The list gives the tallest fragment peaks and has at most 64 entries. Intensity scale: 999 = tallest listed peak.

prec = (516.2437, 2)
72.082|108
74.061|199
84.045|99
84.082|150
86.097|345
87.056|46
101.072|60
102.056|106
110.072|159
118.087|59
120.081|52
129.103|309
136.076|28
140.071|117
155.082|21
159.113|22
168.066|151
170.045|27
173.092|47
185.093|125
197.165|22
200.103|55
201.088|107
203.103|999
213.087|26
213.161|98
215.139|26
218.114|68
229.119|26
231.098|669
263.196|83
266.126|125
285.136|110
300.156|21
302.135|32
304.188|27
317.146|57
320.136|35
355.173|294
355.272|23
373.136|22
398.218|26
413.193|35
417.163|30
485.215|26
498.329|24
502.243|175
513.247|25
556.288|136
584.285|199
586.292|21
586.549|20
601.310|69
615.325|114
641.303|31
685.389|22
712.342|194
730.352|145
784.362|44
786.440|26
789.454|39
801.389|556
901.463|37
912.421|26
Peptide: TEADIFHQA [99%]
Modifications: none | Chemical formula: C45H66N12O16 | Theoretical neutral mass: 1030.4720 Da | Precursor error: +0.8 ppm | Intensity explained: 69% | Bond coverage: 6 of 8 | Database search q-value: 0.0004 | Protein: Dedicator of cytokinesis protein 11 (DOCK11, Q5JSL3) | Protein's organism: Homo sapiens | Neutral mass: 1030.473 Da | Residues whose order the peaks leave open: T1-E2, Q8-A9
What each peak is: 74.061 -> a1 | 84.045 -> immonium E-H2O | 86.097 -> immonium L/I | 101.072 -> immonium Q | 102.056 -> immonium E | 110.072 -> immonium H | 120.081 -> immonium F | 200.103 -> y2-H2O | 201.088 -> y2-NH3 | 203.103 -> a2 | 213.087 -> b2-H2O | 218.114 -> y2 | 229.119 -> int. DI | 231.098 -> b2 | 266.126 -> int. HQ | 285.136 -> int. FH | 300.156 -> int. ADI | 302.135 -> b3 | 355.173 -> y3 | 398.218 -> int. IFH | 413.193 -> int. FHQ | 417.163 -> b4 | 485.215 -> y4-NH3 | 502.243 -> y4 | 513.247 -> int. DIFH | 615.325 -> y5 | 712.342 -> y6-H2O | 730.352 -> y6 | 784.362 -> y7-NH3 | 801.389 -> y7 | 912.421 -> y8-H2O

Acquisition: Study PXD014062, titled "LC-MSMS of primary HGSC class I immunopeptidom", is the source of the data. Organism: Homo sapiens. Recorded for this sample: material: ovarian tumor tissue; clinical group: high-grade serous ovarian carcinoma; extract: MHC class I immunoprecipitated peptides (W6/32). Digestion enzyme: none used. What were the spectra measured on? Q Exactive HF.